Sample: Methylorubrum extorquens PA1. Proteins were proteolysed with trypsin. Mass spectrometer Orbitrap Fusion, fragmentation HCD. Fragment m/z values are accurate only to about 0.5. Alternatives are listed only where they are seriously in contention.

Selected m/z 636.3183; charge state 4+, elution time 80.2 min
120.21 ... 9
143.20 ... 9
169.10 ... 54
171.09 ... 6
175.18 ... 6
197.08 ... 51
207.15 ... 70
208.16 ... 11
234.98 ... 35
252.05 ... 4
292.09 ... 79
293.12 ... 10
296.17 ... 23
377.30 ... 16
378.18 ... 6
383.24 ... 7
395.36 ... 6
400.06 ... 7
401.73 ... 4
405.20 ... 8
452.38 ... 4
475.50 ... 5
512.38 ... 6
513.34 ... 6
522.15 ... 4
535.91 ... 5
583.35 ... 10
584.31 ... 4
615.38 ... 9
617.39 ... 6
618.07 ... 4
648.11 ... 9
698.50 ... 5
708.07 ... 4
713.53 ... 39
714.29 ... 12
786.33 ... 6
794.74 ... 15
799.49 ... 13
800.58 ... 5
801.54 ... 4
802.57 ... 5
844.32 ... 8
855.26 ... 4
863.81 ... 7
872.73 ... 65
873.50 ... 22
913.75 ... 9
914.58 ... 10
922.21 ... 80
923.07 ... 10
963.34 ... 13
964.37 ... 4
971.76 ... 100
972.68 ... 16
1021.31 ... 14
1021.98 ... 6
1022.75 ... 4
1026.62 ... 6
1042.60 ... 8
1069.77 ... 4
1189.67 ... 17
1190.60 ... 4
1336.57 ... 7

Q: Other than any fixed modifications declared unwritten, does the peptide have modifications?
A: No modifications to list.

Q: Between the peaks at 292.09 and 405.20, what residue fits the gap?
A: Gap 113.11: leucine or isoleucine (L/I), residue mass 113.08.

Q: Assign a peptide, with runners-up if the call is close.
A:
  SFGLPVVVGVNHFFQDTDAEHAR	high, 99%

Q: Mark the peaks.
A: 175.18: y1, 383.24: y3, 512.38: y4, 583.35: y5, 698.50: y6, 914.58: y8, 1042.60: y9, 1189.67: y10, 1336.57: y11, 794.74: y13++, 922.21: y16++, 615.38: y16+++, 971.76: y17++, 648.11: y17+++, 1021.31: y18++, 713.53: y19+++, 234.98: b2, 292.09: b3, 405.20: b4, 207.15: a2, 377.30: a4, 799.49: y7 or b8, 872.73: b16++ or y15++, 120.21: immonium F, 584.31: y5 iso1, 1190.60: y10 iso1

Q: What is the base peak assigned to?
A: The ion at m/z 971.76 is y17++, corresponding to the last 17 residues (VVGVNHFFQDTDAEHAR), charge 2+.

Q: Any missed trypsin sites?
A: The peptide contains none.

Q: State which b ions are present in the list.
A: b2, b3 and b4.